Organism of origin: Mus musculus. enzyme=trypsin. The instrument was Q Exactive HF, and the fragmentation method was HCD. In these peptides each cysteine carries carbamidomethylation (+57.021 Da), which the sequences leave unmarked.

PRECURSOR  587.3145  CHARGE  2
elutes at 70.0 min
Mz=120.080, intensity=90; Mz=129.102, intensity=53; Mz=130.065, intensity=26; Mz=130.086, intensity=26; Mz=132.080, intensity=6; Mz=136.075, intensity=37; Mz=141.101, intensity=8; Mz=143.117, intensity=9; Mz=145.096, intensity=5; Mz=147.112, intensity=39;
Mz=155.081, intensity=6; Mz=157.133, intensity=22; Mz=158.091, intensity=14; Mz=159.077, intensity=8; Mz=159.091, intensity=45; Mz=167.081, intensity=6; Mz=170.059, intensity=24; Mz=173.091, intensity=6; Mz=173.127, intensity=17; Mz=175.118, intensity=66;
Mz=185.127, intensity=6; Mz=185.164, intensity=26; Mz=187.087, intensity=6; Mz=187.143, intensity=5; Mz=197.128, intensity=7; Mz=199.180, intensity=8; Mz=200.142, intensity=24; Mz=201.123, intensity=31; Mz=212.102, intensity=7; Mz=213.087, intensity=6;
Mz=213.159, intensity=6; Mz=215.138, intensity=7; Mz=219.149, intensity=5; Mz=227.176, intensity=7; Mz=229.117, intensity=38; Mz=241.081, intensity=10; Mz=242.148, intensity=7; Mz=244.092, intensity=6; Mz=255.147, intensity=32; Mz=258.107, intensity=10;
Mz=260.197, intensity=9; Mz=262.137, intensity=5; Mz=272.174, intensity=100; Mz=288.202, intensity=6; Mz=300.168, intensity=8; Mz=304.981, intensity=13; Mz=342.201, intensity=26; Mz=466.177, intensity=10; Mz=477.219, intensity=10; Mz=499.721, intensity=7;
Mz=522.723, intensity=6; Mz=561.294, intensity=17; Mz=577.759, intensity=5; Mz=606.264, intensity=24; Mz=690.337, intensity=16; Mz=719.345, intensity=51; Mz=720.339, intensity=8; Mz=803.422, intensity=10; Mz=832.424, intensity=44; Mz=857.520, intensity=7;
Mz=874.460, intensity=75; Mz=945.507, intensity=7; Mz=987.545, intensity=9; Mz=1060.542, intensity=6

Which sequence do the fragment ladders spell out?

A precursor at m/z 587.3145 with charge 2+ means a neutral mass of 1172.614 Da.

y fragments, read from the C-terminus, starting with one water and one proton (19.018):
y1 175.118: +156.100 = R
y? 477.219: +302.101 = a gap, left open
y? 606.264: +129.045 = E
y? 719.345: +113.081 = L/I
y? 832.424: +113.079 = L/I
y? 945.507: +113.083 = L/I
y? 1060.542: +115.035 = D
How far from the last y ion to MH+? 113.08 = L/I

For the b series, read from the N-terminus and start from a proton (1.007):
b2 229.117: +228.110 = a gap (could be D + L/I, or E + V, or M + P, in either order)
b3 342.201: +113.084 = L/I

Reading, N- to C-terminus: LDLLLE[302.101]R (unresolved stretches are given as masses). L is written for L/I.

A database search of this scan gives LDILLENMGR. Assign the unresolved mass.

302.101 Da is NMG, whose residues add up to 302.105.
Calculated mass 1172.622 Da; observed 1172.614 Da.

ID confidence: confident, 99%
Peak assignments: 158.091 y1-17, 175.118 y1, 201.123 a2, 229.117 b2, 342.201 b3, 477.219 y4, 606.264 y5, 719.345 y6, 832.424 y7, 945.507 y8, 1060.542 y9